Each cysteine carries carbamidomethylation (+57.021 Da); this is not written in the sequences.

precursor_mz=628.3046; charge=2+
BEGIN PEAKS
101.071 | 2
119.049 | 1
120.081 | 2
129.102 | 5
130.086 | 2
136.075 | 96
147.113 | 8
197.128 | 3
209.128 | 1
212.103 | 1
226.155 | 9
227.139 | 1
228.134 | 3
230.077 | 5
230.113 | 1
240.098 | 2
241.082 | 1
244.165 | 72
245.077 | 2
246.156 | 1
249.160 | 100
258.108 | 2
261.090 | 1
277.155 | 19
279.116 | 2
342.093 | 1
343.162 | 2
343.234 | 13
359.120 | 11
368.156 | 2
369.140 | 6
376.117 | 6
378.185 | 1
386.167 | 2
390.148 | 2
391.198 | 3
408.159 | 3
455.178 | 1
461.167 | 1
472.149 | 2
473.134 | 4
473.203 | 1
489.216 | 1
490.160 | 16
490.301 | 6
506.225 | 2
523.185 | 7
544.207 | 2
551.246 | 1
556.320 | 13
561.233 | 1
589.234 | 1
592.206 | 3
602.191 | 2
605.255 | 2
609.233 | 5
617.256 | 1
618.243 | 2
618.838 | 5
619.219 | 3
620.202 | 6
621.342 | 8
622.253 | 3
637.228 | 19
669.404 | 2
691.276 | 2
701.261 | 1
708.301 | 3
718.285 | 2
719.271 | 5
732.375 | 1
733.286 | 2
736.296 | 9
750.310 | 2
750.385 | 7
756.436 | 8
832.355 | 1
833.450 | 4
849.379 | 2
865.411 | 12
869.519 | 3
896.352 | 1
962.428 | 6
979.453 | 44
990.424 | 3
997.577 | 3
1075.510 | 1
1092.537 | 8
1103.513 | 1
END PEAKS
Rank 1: YLNDEMFVPK
Confidence in the match: 99%
Molecular formula: C58H86N12O17S; Mass error: -0.6 ppm; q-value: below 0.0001; Measured neutral mass: 1254.595 Da; Order not shown by the fragments: none
Assigned peaks:
147.113	y1
244.165	y2
343.234	y3
490.301	y4
621.342	y5
750.385	y6
865.411	y7
979.453	y8
1092.537	y9
277.155	b2
391.198	b3
506.225	b4
129.102	y1-H2O
130.086	y1-NH3
226.155	y2-H2O
227.139	y2-NH3
732.375	y6-H2O
962.428	y8-NH3
1075.510	y9-NH3
617.256	b5-H2O
618.243	b5-NH3
896.352	b7-NH3
249.160	a2
197.128	int VP
228.134	int LN
230.077	int ND
245.077	int DE
261.090	int EM
279.116	int MF
343.162	int LND
359.120	int NDE
376.117	int DEM
378.185	int MFV
390.148	int EMF-H2O
408.159	int EMF
490.160	int NDEM
523.185	int DEMF
120.081	immonium F
136.075	immonium Y

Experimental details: Sample source (organism): Prevotella intermedia ATCC 25611 = DSM 20706. Experimental condition: strain: ATCC 25611. For digestion, trypsin was used. The spectra were recorded on Orbitrap Fusion Lumos.